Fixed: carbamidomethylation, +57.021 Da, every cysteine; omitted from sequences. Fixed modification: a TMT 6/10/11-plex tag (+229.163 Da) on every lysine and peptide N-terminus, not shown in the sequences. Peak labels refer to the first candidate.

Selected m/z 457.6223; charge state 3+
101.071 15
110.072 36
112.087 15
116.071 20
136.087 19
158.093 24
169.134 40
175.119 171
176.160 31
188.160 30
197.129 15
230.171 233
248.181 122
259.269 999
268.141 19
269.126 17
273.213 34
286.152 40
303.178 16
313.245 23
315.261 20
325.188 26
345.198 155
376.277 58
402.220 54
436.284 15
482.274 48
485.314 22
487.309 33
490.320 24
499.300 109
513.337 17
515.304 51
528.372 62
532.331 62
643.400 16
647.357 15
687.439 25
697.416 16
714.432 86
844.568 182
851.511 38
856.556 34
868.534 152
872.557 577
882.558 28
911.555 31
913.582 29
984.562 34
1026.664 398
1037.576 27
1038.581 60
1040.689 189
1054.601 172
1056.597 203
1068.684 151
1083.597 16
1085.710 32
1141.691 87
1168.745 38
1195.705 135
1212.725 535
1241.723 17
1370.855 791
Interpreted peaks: 175.119 is y1 | 303.178 is y2 | 499.300 is y4 | 856.556 is y5 | 1026.664 is y7 | 345.198 is b1 | 402.220 is b2 | 515.304 is b3 | 872.557 is b4 | 485.314 is b5²⁺ | 1068.684 is b6 | 158.093 is y1-NH3 | 286.152 is y2-NH3 | 482.274 is y4-NH3 | 487.309 is a3 | 844.568 is a4 | 1040.689 is a6 | 1370.855 is precursor | 325.188 is PVQ internal | 528.372 is GLK internal | 101.071 is imm Q | 112.087 is imm R-NH3 | 230.171 is intact tag
Top candidate: DGLKPVQR
Chance of being right: 0.99
Modifications: only the fixed ones
Formula: C55[13C]8H109N15[15N]2O16
Monoisotopic mass: 1369.8447 Da
Intensity explained: 50%
Bond coverage: 7 of 7
Species: Bacillus subtilis
Stretches of unproven order: none

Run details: The origin of the sample is Bacillus subtilis PY79. The protease here was trypsin. Which instrument? Orbitrap Fusion.